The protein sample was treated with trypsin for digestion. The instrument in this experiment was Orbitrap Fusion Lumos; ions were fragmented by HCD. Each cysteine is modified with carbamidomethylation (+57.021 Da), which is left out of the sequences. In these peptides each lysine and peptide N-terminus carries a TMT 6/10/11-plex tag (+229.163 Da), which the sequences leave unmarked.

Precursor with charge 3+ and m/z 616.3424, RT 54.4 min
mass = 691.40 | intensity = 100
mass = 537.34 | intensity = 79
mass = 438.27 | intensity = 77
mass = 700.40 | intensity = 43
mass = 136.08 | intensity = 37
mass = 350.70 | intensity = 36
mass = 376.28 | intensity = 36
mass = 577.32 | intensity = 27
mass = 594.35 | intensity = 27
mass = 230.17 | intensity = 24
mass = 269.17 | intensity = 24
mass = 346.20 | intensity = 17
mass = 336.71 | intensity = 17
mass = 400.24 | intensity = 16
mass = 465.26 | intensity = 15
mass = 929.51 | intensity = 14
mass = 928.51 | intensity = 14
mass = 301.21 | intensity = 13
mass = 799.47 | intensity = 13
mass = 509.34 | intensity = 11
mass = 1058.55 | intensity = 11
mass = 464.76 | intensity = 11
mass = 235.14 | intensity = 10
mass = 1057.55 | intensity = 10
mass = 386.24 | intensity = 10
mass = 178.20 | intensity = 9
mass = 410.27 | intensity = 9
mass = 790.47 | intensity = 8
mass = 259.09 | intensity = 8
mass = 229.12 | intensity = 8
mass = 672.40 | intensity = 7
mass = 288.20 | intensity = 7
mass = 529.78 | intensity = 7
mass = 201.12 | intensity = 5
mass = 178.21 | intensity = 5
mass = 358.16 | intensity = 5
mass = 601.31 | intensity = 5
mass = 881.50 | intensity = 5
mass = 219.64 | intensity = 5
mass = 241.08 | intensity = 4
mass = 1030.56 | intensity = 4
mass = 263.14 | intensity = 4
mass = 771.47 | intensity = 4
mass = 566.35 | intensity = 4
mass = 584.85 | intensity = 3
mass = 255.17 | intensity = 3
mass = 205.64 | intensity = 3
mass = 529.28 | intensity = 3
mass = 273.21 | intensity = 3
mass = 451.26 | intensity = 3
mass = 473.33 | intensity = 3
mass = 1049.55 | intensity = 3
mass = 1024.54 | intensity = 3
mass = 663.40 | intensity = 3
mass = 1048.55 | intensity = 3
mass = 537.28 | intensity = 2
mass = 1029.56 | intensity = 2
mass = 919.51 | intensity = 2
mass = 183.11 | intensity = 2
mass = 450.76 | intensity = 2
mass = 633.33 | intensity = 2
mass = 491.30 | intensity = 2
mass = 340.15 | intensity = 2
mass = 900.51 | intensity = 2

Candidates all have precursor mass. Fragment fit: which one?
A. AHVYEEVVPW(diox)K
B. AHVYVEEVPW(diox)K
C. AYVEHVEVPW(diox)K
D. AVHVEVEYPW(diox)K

Option B: AHVYVEEVPW(diox)K.

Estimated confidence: strong
Interpreted peaks:
376.28: y1 +K
594.35: y2 +W(diox)
691.40: y3 +P
346.20: y3^2
790.47: y4 +V
919.51: y5 +E
1048.55: y6 +E
301.21: b1 +A
438.27: b2 +H
219.64: b2^2
537.34: b3 +V
269.17: b3^2
700.40: b4 +Y
350.70: b4^2
799.47: b5 +V
400.24: b5^2
928.51: b6 +E
464.76: b6^2
1057.55: b7 +E
529.28: b7^2
577.32: y2-NH3
273.21: a1
410.27: a2
509.34: a3
672.40: a4
771.47: a5
900.51: a6
1029.56: a7
201.12: VE-CO internal
229.12: VE internal
235.14: VY-CO internal
241.08: EE-H2O internal
259.09: EE internal
263.14: VY internal
340.15: VEE-H2O internal
358.16: VEE internal
136.08: imm Y
230.17: cleaved tag
929.51: b6 iso1
1049.55: y6 iso1
1058.55: b7 iso1